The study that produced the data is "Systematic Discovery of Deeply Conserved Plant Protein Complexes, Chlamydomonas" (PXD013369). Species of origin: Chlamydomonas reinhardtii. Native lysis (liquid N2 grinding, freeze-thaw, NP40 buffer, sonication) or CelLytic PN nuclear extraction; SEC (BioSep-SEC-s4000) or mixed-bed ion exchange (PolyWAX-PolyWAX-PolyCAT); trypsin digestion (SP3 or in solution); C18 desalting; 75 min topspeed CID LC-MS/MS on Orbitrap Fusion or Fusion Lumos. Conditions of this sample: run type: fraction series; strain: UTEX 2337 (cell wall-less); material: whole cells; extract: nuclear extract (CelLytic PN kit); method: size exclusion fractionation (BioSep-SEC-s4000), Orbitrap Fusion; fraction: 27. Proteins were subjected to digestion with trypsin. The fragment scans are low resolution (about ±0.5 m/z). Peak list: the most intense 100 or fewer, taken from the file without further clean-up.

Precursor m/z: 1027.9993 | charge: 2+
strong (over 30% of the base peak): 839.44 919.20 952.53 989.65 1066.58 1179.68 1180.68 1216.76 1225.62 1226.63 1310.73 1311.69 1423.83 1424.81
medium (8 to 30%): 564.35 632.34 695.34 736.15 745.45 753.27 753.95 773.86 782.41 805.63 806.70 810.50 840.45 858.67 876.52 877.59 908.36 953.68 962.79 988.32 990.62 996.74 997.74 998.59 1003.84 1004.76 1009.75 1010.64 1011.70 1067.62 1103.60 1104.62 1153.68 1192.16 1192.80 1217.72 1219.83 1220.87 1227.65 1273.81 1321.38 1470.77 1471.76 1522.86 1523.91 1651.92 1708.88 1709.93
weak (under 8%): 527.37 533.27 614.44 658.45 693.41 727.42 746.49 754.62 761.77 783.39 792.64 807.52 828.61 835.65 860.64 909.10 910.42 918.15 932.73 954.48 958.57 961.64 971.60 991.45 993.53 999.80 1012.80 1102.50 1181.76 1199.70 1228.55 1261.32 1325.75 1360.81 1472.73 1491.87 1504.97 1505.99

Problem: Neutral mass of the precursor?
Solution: 2053.984 Da [(m/z − 1.00728) × 2].

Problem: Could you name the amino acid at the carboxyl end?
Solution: That is arginine (R).

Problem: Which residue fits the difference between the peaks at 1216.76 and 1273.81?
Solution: The spacing comes out at 57.05. That corresponds to glycine (G), residue mass 57.02.

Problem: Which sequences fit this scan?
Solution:
* MSKGEVLMLNIGSMC(cam)TGAR (99%)

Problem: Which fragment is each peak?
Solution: 533.27 [b5] | 564.35 [y5] | 614.44 [b6-H2O] | 632.34 [b6] | 695.34 [y6] | 727.42 [b7-H2O] | 745.45 [b7] | 746.49 [b7 isotope] | 782.41 [y7] | 783.39 [y7 isotope] | 839.44 [y8] | 840.45 [y8 isotope] | 876.52 [b8] | 877.59 [b8 isotope] | 919.20 [y17++] | 952.53 [y9] | 953.68 [y9 isotope] | 961.64 [a9] | 962.79 [y18++] | 971.60 [b9-H2O] | 989.65 [b9] | 990.62 [b9 isotope] | 1066.58 [y10] | 1067.62 [y10 isotope] | 1103.60 [b10] | 1104.62 [b10 isotope] | 1179.68 [y11] | 1180.68 [y11 isotope] | 1199.70 [b11-NH3] | 1216.76 [b11] | 1217.72 [b11 isotope] | 1273.81 [b12] | 1310.73 [y12] | 1311.69 [y12 isotope] | 1360.81 [b13] | 1423.83 [y13] | 1424.81 [y13 isotope] | 1491.87 [b14] | 1504.97 [y14-H2O] | 1505.99 [y14-H2O isotope] | 1522.86 [y14] | 1523.91 [y14 isotope] | 1651.92 [y15] | 1708.88 [y16] | 1709.93 [y16 isotope]

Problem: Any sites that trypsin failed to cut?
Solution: Uncut after K3; total 1.

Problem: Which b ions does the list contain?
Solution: b5, b6, b7, b8, b9, b10, b11, b12, b13 and b14.

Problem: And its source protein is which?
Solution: Elongation factor Tu, chloroplastic (CHLRE_02g098450v5, A8I232), residues 389 to 407.